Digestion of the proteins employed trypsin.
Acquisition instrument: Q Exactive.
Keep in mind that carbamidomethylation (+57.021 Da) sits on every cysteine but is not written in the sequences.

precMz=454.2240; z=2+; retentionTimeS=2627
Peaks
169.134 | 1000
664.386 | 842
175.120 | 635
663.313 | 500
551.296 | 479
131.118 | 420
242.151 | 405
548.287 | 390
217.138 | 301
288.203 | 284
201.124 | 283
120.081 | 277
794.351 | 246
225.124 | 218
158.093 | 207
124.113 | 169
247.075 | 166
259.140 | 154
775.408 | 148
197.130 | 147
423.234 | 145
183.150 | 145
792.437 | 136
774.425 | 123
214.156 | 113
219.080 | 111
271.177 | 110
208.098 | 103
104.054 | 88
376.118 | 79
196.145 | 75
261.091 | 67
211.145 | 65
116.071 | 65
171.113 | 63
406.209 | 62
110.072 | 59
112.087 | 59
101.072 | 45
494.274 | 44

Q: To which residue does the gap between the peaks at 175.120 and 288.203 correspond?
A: Gap of 113.083 observed, consistent with residue mass 113.084 for leucine or isoleucine (L/I).

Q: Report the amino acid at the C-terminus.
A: Arginine, symbol R.

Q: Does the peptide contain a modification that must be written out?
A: No modifications to list.

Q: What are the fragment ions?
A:
- y1 +R, 175.12
- y2 +L, 288.20
- y4 +ME, 548.29
- y5 +D, 663.31
- y6 +M, 794.35
- y1-NH3, 158.09
- y2-NH3, 271.18
- a2, 217.14
- internal-DME, 376.12
- immonium M, 104.05
- immonium R-NH3, 112.09

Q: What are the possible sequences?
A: LMDMELR [firm]
Likely also present: IQLGAFTR, 2+, precursor 453.27. Ions: b2 242.15, y3 423.23, y4 494.27, y5 551.30, y7 792.44